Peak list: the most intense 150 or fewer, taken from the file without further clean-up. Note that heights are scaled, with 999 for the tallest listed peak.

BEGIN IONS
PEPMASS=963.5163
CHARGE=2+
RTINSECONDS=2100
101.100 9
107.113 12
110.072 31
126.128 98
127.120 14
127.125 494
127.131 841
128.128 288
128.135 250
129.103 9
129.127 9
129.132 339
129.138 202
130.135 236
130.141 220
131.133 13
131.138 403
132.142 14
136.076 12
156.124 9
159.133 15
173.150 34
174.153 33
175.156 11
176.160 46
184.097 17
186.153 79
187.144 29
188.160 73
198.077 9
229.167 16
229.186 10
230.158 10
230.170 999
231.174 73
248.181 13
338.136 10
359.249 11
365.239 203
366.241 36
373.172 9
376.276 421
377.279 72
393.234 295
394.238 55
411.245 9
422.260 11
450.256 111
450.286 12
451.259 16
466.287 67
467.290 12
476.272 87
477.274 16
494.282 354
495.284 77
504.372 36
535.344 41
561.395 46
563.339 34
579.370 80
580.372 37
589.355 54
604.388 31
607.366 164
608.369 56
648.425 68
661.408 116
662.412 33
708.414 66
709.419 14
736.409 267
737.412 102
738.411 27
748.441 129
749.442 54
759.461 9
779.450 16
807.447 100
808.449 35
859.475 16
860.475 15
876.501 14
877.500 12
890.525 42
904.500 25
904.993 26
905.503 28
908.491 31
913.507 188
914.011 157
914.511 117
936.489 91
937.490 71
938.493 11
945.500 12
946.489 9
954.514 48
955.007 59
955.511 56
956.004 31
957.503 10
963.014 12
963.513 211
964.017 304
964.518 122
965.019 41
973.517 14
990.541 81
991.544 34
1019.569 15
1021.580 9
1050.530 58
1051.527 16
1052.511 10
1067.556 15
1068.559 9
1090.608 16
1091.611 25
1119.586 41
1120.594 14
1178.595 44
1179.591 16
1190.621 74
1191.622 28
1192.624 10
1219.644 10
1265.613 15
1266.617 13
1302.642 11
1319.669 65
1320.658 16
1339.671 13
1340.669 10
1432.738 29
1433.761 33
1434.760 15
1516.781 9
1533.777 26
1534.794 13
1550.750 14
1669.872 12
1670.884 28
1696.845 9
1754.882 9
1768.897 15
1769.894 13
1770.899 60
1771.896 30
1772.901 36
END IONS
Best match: [+229.1629]-YTIEAENQSGK[+100.0160]K[+229.1629] (confidence 90%)
Calculated monoisotopic mass: 1925.0148 Da; Explained intensity: 81%; Bond coverage: 11 of 11; Protein match: Titin (Ttn, A2ASS6); Taxon: Mus musculus
Explained peaks: 126.128: reporter ion | 127.120: reporter ion | 127.125: reporter ion | 127.131: reporter ion | 128.128: reporter ion | 128.135: reporter ion | 129.127: reporter ion | 129.132: reporter ion | 129.138: reporter ion | 130.135: reporter ion | 130.141: reporter ion | 131.133: reporter ion | 131.138: reporter ion | 132.142: reporter ion isotope | 136.076: Imm-Y | 230.170: tag ion | 231.174: tag ion isotope | 359.249: y_1-NH3 | 365.239: a_1 | 366.241: a_1 isotope | 373.172: internal SGK[+100.0160] | 376.276: y_1 | 377.279: y_1 isotope | 393.234: b_1 | 394.238: b_1 isotope | 466.287: a_2 | 467.290: a_2 isotope | 476.272: b_2-H2O | 477.274: b_2-H2O isotope | 494.282: b_2 | 495.284: b_2 isotope | 579.370: a_3 | 580.372: a_3 isotope | 589.355: b_3-H2O | 604.388: y_2 | 607.366: b_3 | 608.369: b_3 isotope | 661.408: y_3 | 662.412: y_3 isotope | 708.414: a_4 | 709.419: a_4 isotope | 736.409: b_4 | 737.412: b_4 isotope | 738.411: b_4 2nd isotope | 748.441: y_4 | 749.442: y_4 isotope | 779.450: a_5 | 807.447: b_5 | 808.449: b_5 isotope | 859.475: y_5-NH3 | 860.475: y_5-NH3 isotope | 876.501: y_5 | 877.500: y_5 isotope | 908.491: a_6 | 936.489: b_6 | 937.490: b_6 isotope | 938.493: b_6 2nd isotope | 954.514: parent-H2O++ | 963.513: parent++ | 964.017: parent++ isotope | 964.518: parent++ 2nd isotope | 965.019: parent++ 3rd isotope | 973.517: y_6-NH3 | 990.541: y_6 | 991.544: y_6 isotope | 1050.530: b_7 | 1051.527: b_7 isotope | 1119.586: y_7 | 1120.594: y_7 isotope | 1178.595: b_8 | 1179.591: b_8 isotope | 1190.621: y_8 | 1191.622: y_8 isotope | 1192.624: y_8 2nd isotope | 1265.613: b_9 | 1266.617: b_9 isotope | 1302.642: y_9-NH3 | 1319.669: y_9 | 1432.738: y_10 | 1516.781: y_11-NH3 | 1550.750: b_11

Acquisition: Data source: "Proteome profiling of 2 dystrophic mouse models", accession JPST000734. The origin of the sample is Mus musculus. Sample conditions: strain: C57BL/6 background; material: tibialis anterior muscle; health: mixed: healthy and Duchenne muscular dystrophy models; time: 16 weeks of age; multiplexed genotypes: wild type, mdx, mdx52 (3 mice each); fraction: IEF fraction 37. Proteins were proteolysed with trypsin. Spectra from Q Exactive, fragmentation method HCD.